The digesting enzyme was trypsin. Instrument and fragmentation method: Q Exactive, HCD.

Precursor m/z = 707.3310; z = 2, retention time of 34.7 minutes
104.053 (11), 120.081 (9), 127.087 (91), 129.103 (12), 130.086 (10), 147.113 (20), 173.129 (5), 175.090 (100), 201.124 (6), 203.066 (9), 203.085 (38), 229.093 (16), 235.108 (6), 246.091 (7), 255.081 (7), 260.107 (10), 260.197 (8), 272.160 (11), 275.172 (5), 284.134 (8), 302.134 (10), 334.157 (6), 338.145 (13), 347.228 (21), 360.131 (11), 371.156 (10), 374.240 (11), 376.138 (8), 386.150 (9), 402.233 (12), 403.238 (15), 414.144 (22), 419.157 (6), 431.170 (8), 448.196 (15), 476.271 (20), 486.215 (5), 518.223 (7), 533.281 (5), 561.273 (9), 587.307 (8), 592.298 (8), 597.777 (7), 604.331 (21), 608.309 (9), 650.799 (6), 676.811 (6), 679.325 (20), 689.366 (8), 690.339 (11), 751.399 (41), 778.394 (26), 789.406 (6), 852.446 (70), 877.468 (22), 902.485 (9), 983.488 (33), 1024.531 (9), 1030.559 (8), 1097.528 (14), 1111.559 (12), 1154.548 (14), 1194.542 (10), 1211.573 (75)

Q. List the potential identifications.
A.
1. AMGGNMTFQESLK, secure, 99%

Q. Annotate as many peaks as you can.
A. 104.053 = imm M, 120.081 = imm F, 129.103 = y1-H2O, 130.086 = y1-NH3, 147.113 = y1, 173.129 = internal SL-CO, 175.090 = a2, 201.124 = internal SL, 203.085 = b2, 229.093 = internal GGN, 246.091 = internal NM, 260.107 = b3, 260.197 = y2, 347.228 = y3, 360.131 = internal MGGN, 414.144 = b5-NH3, 431.170 = b5, 476.271 = y4, 587.307 = y5-NH3, 597.777 = y11-NH3++, 604.331 = y5, 751.399 = y6, 852.446 = y7, 983.488 = y8, 1097.528 = y9, 1154.548 = y10, 1194.542 = y11-NH3, 1211.573 = y11

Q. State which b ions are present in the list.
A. b2, b3 and b5.

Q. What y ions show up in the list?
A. y1, y2, y3, y4, y5, y6, y7, y8, y9, y10 and y11.

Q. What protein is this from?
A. Phosphoserine phosphatase (PSYICH_LOCUS497, A0A9P0CCH7), residues 49 to 61.

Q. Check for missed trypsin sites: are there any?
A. Zero missed sites.